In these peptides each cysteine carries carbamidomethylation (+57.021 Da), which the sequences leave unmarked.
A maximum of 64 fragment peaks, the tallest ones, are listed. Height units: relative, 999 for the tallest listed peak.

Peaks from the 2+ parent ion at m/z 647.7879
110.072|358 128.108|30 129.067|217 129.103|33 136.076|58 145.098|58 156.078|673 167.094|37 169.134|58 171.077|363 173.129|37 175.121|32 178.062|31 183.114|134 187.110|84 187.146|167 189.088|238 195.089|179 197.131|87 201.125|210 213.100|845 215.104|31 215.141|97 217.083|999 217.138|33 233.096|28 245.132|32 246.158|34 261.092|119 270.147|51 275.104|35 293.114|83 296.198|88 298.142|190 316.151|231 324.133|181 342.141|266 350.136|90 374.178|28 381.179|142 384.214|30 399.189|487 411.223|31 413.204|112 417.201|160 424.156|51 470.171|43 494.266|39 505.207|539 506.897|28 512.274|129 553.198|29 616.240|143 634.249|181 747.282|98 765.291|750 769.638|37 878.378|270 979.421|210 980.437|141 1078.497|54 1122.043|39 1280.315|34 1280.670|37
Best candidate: TDVTIMEYEGH (99%)
PTMs: none; Theoretical neutral mass: 1293.5547 Da; Mass error: +5.0 ppm; Bonds covered: 9 of 10; Residues whose order the peaks leave open: T1-D2
Assigned peaks: {"217.083": "b2", "213.100": "y2", "765.291": "y6", "156.078": "y1", "505.207": "y4", "399.189": "b4-H2O", "110.072": "Imm-H", "878.378": "y7", "342.141": "y3", "189.088": "a2", "316.151": "b3", "201.125": "VT internal", "979.421": "y8", "298.142": "b3-H2O", "324.133": "y3-H2O", "634.249": "y5", "195.089": "y2-H2O", "187.146": "TI-CO internal", "417.201": "b4", "616.240": "y5-H2O", "183.114": "VT-H2O internal", "512.274": "b5-H2O", "261.092": "ME internal", "747.282": "y6-H2O", "215.141": "TI internal", "350.136": "YEG internal", "197.131": "TI-H2O internal", "187.110": "DV-CO internal", "293.114": "EY internal", "136.076": "Imm-Y", "1078.497": "y9", "424.156": "MEY internal", "173.129": "VT-CO internal", "275.104": "EY-H2O internal", "217.138": "IM-CO internal", "245.132": "IM internal", "215.104": "DV internal", "553.198": "MEYE internal", "374.178": "IME internal", "233.096": "ME-CO internal"}

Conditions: The sample was prepared from Homo sapiens. Fragmentation was carried out by HCD.